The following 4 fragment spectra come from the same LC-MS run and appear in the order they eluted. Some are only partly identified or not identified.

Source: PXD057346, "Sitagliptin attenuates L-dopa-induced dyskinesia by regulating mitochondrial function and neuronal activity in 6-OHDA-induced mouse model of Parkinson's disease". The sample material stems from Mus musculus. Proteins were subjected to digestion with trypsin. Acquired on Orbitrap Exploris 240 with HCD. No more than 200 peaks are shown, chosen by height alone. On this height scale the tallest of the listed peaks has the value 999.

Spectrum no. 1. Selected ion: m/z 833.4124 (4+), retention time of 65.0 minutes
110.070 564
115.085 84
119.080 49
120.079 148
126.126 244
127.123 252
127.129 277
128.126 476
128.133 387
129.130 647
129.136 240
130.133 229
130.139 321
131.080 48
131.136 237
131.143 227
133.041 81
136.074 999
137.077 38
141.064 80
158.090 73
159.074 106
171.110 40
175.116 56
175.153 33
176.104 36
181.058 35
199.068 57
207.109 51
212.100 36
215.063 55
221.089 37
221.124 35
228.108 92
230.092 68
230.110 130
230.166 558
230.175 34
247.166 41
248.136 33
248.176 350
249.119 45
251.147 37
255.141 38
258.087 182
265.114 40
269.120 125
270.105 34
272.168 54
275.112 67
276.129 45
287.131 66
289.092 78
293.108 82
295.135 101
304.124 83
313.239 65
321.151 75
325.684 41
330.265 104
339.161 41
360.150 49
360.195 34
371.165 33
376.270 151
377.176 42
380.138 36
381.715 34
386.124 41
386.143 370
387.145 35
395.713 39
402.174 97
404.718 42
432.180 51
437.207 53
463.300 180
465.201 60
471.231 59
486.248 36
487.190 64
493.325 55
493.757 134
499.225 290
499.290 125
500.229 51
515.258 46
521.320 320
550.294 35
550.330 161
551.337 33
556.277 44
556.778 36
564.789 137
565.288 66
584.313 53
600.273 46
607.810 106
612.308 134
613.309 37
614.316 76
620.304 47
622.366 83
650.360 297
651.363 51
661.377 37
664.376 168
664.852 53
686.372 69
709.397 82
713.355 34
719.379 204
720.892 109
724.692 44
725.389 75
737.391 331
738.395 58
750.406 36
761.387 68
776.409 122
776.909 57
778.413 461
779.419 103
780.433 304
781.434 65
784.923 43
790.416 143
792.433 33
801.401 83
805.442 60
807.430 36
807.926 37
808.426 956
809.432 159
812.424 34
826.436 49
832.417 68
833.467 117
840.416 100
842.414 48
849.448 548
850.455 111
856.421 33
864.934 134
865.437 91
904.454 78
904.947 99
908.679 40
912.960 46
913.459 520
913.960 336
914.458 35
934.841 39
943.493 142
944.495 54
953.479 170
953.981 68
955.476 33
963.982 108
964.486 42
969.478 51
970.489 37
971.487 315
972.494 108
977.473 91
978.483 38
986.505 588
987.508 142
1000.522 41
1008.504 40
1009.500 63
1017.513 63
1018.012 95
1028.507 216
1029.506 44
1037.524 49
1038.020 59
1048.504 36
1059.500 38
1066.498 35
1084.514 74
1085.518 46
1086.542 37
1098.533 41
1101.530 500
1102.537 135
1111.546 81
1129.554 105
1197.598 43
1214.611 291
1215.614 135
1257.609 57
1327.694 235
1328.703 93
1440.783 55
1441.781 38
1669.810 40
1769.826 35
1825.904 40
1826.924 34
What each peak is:
| m/z | ion |
|---|---|
| 110.070 | imm H |
| 120.079 | imm F |
| 126.126 | reporter |
| 127.123 | reporter |
| 127.129 | reporter |
| 128.126 | reporter |
| 128.133 | reporter |
| 129.130 | reporter |
| 129.136 | reporter |
| 130.133 | reporter |
| 130.139 | reporter |
| 131.080 | internal SA-CO |
| 131.136 | reporter |
| 131.143 | reporter |
| 133.041 | imm C(cam) |
| 136.074 | imm Y |
| 137.077 | imm Y iso1 |
| 141.064 | internal SA-H2O |
| 159.074 | internal SA |
| 212.100 | internal TQ-H2O |
| 221.089 | internal YG |
| 221.124 | internal FT-CO |
| 230.092 | internal PC(cam)-CO |
| 230.110 | internal TQ |
| 230.166 | intact tag |
| 248.136 | internal QF-CO |
| 249.119 | internal FT |
| 258.087 | internal PC(cam) |
| 265.114 | internal YE-CO |
| 269.120 | internal GTQ-H2O |
| 276.129 | internal QF |
| 287.131 | internal GTQ |
| 289.092 | internal C(cam)Q |
| 293.108 | internal YE |
| 325.684 | b3^2 |
| 330.265 | a1 |
| 360.195 | b4-H2O^2 |
| 376.270 | y1 |
| 377.176 | internal TQF |
| 380.138 | internal YES |
| 386.143 | internal PC(cam)Q |
| 387.145 | internal PC(cam)Q iso1 |
| 395.713 | b5-H2O^2 |
| 402.174 | internal C(cam)QL |
| 404.718 | b5^2 |
| 437.207 | internal LDHA |
| 463.300 | y2 |
| 486.248 | b6^2 |
| 487.190 | internal TPC(cam)Q |
| 493.325 | a2 |
| 493.757 | y7^2 |
| 499.225 | internal PC(cam)QL |
| 500.229 | internal PC(cam)QL iso1 |
| 515.258 | internal C(cam)QLL |
| 521.320 | b2 |
| 550.330 | y3 |
| 551.337 | y3 iso1 |
| 556.277 | b8-H2O^2 |
| 556.778 | b8-H2O^2 iso1 |
| 607.810 | y9^2 |
| 612.308 | internal PC(cam)QLL |
| 613.309 | internal PC(cam)QLL iso1 |
| 620.304 | b9-H2O^2 |
| 622.366 | a3 |
| 650.360 | b3 |
| 651.363 | b3 iso1 |
| 664.376 | y4 |
| 709.397 | a4 |
| 719.379 | b4-H2O |
| 720.892 | y11^2 |
| 725.389 | internal PC(cam)QLLL |
| 737.391 | b4 |
| 738.395 | b4 iso1 |
| 761.387 | y5-NH3 |
| 776.409 | y12-NH3^2 |
| 776.909 | y12-NH3^2 iso1 |
| 778.413 | y5 |
| 779.419 | y5 iso1 |
| 780.433 | a5 |
| 781.434 | a5 iso1 |
| 784.923 | y12^2 |
| 790.416 | b5-H2O |
| 808.426 | b5 |
| 809.432 | b5 iso1 |
| 849.448 | y6 |
| 850.455 | y6 iso1 |
| 856.421 | y13-NH3^2 |
| 864.934 | y13^2 |
| 865.437 | y13^2 iso1 |
| 904.454 | y14-H2O^2 |
| 904.947 | y14-NH3^2 |
| 913.459 | y14^2 |
| 913.960 | y14^2 iso1 |
| 914.458 | y14^2 iso2 |
| 943.493 | a6 |
| 944.495 | a6 iso1 |
| 953.479 | b6-H2O |
| 955.476 | y15-NH3^2 |
| 963.982 | y15^2 |
| 964.486 | y15^2 iso1 |
| 969.478 | y7-NH3 |
| 970.489 | y7-NH3 iso1 |
| 971.487 | b6 |
| 972.494 | b6 iso1 |
| 986.505 | y7 |
| 987.508 | y7 iso1 |
| 1028.507 | b7 |
| 1029.506 | b7 iso1 |
| 1037.524 | y16^2 |
| 1038.020 | y16^2 iso1 |
| 1101.530 | y8 |
| 1102.537 | y8 iso1 |
| 1111.546 | b8-H2O |
| 1129.554 | b8 |
| 1214.611 | y9 |
| 1215.614 | y9 iso1 |
| 1257.609 | b9 |
| 1327.694 | y10 |
| 1328.703 | y10 iso1 |
| 1440.783 | y11 |
| 1441.781 | y11 iso1 |
| 1825.904 | y14 |
Assignment: K(tmt)YESAYGTQFTPC(cam)QLLLDHANNSSK(tmt)
ID confidence: high
Lower-ranked matches: n/a
Chemical formula: C141[13C]8H230N36[15N]2O46S

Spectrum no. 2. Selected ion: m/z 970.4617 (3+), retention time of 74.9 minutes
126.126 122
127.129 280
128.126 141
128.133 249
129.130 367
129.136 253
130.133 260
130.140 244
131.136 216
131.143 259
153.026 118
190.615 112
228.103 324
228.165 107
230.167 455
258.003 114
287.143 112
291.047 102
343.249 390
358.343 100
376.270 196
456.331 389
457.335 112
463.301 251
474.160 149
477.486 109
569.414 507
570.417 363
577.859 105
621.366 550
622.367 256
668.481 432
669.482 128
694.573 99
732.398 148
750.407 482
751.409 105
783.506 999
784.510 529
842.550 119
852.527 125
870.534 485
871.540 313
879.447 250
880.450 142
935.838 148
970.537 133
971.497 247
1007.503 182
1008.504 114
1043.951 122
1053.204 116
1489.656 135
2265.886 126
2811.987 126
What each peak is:
| m/z | ion |
|---|---|
| 126.126 | reporter |
| 127.129 | reporter |
| 128.126 | reporter |
| 128.133 | reporter |
| 129.130 | reporter |
| 129.136 | reporter |
| 130.133 | reporter |
| 130.140 | reporter |
| 131.136 | reporter |
| 131.143 | reporter |
| 230.167 | intact tag |
| 343.249 | b1 |
| 376.270 | y1 |
| 456.331 | b2 |
| 457.335 | b2 iso1 |
| 463.301 | y2 |
| 474.160 | internal PGM(ox)GD |
| 569.414 | b3 |
| 570.417 | b3 iso1 |
| 621.366 | y4 |
| 622.367 | y4 iso1 |
| 668.481 | b4 |
| 669.482 | b4 iso1 |
| 732.398 | y5-H2O |
| 750.407 | y5 |
| 751.409 | y5 iso1 |
| 783.506 | b5 |
| 784.510 | b5 iso1 |
| 852.527 | b6-H2O |
| 870.534 | b6 |
| 871.540 | b6 iso1 |
| 879.447 | y6 |
| 880.450 | y6 iso1 |
| 1007.503 | y7 |
| 1008.504 | y7 iso1 |
Assignment: (tmt)-ILLVDSPGM(ox)GDGEDEQQEEGTSK(tmt) with an M+1 precursor
ID confidence: medium
Lower-ranked matches: (tmt)-ILLVDSP(ox)GMGDGEDEQQEEGTSK(tmt) with an M+1 precursor (very low)
The fragments leave the site open.

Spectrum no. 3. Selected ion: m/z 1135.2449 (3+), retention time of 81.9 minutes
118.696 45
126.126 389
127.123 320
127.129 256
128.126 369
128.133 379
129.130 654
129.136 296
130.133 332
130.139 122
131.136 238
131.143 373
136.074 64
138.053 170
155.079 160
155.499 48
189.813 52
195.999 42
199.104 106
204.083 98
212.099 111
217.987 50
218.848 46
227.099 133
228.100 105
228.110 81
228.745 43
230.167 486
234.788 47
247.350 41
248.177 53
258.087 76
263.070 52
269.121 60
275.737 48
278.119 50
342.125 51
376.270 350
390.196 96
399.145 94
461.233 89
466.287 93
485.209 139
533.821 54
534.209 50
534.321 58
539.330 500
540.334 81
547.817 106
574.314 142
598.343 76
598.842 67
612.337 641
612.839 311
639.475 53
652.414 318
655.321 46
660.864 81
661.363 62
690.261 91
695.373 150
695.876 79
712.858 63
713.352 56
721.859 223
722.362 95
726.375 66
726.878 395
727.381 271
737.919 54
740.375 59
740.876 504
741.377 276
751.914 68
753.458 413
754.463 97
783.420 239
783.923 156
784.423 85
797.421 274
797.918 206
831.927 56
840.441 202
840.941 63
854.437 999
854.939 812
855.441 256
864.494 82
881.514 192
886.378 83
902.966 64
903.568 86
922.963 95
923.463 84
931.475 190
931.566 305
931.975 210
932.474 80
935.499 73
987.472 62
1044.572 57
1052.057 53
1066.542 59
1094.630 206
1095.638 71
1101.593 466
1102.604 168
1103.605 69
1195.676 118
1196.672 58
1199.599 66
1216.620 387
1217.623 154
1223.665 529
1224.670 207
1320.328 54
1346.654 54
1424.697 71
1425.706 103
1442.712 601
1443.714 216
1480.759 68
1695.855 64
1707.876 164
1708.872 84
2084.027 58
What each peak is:
| m/z | ion |
|---|---|
| 126.126 | reporter |
| 127.123 | reporter |
| 127.129 | reporter |
| 128.126 | reporter |
| 128.133 | reporter |
| 129.130 | reporter |
| 129.136 | reporter |
| 130.133 | reporter |
| 130.139 | reporter |
| 131.136 | reporter |
| 131.143 | reporter |
| 136.074 | imm Y |
| 155.079 | internal PG |
| 199.104 | internal EP-CO |
| 212.099 | internal NP |
| 227.099 | internal EP |
| 230.167 | intact tag |
| 258.087 | internal PC(cam) |
| 269.121 | internal NPG |
| 342.125 | internal PEN(deam) |
| 376.270 | y1 |
| 390.196 | b1 |
| 399.145 | internal PEN(deam)G |
| 461.233 | b2 |
| 466.287 | b4^2 |
| 485.209 | internal PC(cam)LN |
| 539.330 | y2 |
| 540.334 | y2 iso1 |
| 547.817 | b5^2 |
| 574.314 | b3 |
| 612.337 | b6^2 |
| 612.839 | b6^2 iso1 |
| 652.414 | y3 |
| 660.864 | b7^2 |
| 661.363 | b7^2 iso1 |
| 690.261 | internal PEN(deam)GYQ |
| 712.858 | y10-H2O^2 |
| 721.859 | y10^2 |
| 722.362 | y10^2 iso1 |
| 740.876 | b8^2 |
| 741.377 | b8^2 iso1 |
| 753.458 | y4 |
| 754.463 | y4 iso1 |
| 797.421 | b9^2 |
| 797.918 | b9^2 iso1 |
| 854.437 | b10^2 |
| 854.939 | b10^2 iso1 |
| 855.441 | b10^2 iso2 |
| 864.494 | y5-NH3 |
| 881.514 | y5 |
| 902.966 | b11^2 |
| 903.568 | a4 |
| 922.963 | b12-NH3^2 |
| 923.463 | b12-NH3^2 iso1 |
| 931.475 | b12^2 |
| 931.566 | b4 |
| 931.975 | b12^2 iso1 |
| 932.474 | b12^2 iso2 |
| 1044.572 | y6 |
| 1094.630 | b5 |
| 1095.638 | b5 iso1 |
| 1101.593 | y7 |
| 1102.604 | y7 iso1 |
| 1103.605 | y7 iso2 |
| 1195.676 | a6 |
| 1196.672 | a6 iso1 |
| 1199.599 | y8-NH3 |
| 1216.620 | y8 |
| 1217.623 | y8 iso1 |
| 1223.665 | b6 |
| 1224.670 | b6 iso1 |
| 1424.697 | y10-H2O |
| 1425.706 | y10-NH3 |
| 1442.712 | y10 |
| 1443.714 | y10 iso1 |
| 1480.759 | b8 |
| 1695.855 | y13 |
| 1707.876 | b10 |
| 1708.872 | b10 iso1 |
Assignment: (tmt)-C(cam)ALK(tmt)YEPC(cam)LNPGVPEN(deam)GYQTLYK(tmt) with an M+1 precursor
ID confidence: fairly high
Lower-ranked matches: n/a
Chemical formula: C145[13C]12H243N32[15N]3O44S2

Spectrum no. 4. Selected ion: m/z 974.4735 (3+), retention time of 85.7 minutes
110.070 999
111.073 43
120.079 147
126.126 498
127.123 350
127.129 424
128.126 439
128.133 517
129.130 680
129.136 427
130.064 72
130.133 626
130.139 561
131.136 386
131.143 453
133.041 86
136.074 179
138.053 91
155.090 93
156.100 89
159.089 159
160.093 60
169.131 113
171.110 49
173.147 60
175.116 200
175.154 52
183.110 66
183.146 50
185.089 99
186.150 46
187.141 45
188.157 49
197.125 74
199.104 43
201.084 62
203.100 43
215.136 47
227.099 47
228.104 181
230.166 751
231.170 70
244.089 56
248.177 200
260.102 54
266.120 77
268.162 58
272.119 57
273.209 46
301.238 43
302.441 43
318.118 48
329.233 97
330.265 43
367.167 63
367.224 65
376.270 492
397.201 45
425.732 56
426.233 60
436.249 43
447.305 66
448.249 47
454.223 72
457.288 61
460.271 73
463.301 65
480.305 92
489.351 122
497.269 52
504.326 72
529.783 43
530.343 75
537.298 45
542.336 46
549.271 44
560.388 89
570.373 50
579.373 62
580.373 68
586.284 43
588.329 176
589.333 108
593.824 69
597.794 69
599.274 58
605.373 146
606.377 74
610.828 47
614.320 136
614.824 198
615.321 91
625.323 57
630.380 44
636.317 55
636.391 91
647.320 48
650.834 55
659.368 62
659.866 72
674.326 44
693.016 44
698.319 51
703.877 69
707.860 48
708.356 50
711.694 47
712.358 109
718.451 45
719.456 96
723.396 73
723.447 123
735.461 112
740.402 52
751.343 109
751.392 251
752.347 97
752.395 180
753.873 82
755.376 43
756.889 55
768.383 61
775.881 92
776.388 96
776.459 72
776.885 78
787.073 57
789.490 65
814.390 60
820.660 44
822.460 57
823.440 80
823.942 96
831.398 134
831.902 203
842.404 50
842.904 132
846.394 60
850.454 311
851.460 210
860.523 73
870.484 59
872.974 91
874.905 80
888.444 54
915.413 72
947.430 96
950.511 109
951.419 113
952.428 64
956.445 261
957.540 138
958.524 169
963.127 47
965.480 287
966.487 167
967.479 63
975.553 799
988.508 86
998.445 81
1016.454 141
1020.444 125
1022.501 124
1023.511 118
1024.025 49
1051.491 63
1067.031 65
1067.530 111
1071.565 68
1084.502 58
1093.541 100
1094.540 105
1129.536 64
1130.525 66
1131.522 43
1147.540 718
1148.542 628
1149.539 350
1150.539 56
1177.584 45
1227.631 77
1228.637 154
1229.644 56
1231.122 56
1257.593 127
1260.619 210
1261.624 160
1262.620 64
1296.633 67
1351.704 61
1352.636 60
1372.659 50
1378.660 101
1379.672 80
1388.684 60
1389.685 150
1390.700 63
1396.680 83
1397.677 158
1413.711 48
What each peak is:
| m/z | ion |
|---|---|
| 110.070 | imm H |
| 111.073 | imm H iso1 |
| 126.126 | reporter |
| 127.123 | reporter |
| 127.129 | reporter |
| 128.126 | reporter |
| 128.133 | reporter |
| 129.130 | reporter |
| 129.136 | reporter |
| 130.133 | reporter |
| 130.139 | reporter |
| 131.136 | reporter |
| 131.143 | reporter |
| 133.041 | imm C(cam) |
| 136.074 | imm Y |
| 175.116 | y1 |
| 230.166 | intact tag |
| 231.170 | intact tag iso1 |
| 244.089 | internal N(deam)GA |
| 268.162 | internal PVA |
| 272.119 | internal VN(deam)G |
| 301.238 | a1 |
| 318.118 | y2-NH3 |
| 329.233 | b1 |
| 367.167 | internal THQ |
| 397.201 | internal PVAE |
| 460.271 | b2 |
| 549.271 | y4 |
| 588.329 | b3 |
| 589.333 | b3 iso1 |
| 599.274 | internal PVAEAM |
| 723.396 | a4 |
| 751.343 | y6 |
| 751.392 | b4 |
| 752.347 | y6 iso1 |
| 752.395 | b4 iso1 |
| 822.460 | a5 |
| 831.398 | b13^2 |
| 831.902 | b13^2 iso1 |
| 850.454 | b5 |
| 851.460 | b5 iso1 |
| 951.419 | y8 |
| 952.428 | y8 iso1 |
| 965.480 | b6 |
| 966.487 | b6 iso1 |
| 1022.501 | b7 |
| 1023.511 | b7 iso1 |
| 1093.541 | b8 |
| 1094.540 | b8 iso1 |
| 1129.536 | y10-H2O |
| 1130.525 | y10-NH3 |
| 1131.522 | y10-NH3 iso1 |
| 1147.540 | y10 |
| 1148.542 | y10 iso1 |
| 1149.539 | y10 iso2 |
| 1150.539 | y10 iso3 |
| 1260.619 | y11 |
| 1261.624 | y11 iso1 |
| 1262.620 | y11 iso2 |
| 1378.660 | b11-H2O |
| 1379.672 | b11-H2O iso1 |
| 1388.684 | y12 |
| 1396.680 | b11 |
Assignment: (tmt)-VMQYVN(deam)GATTTHQLPVAEAMLTC(cam)R
ID confidence: high
Lower-ranked matches: n/a
Chemical formula: C122[13C]4H206N33[15N]O39S3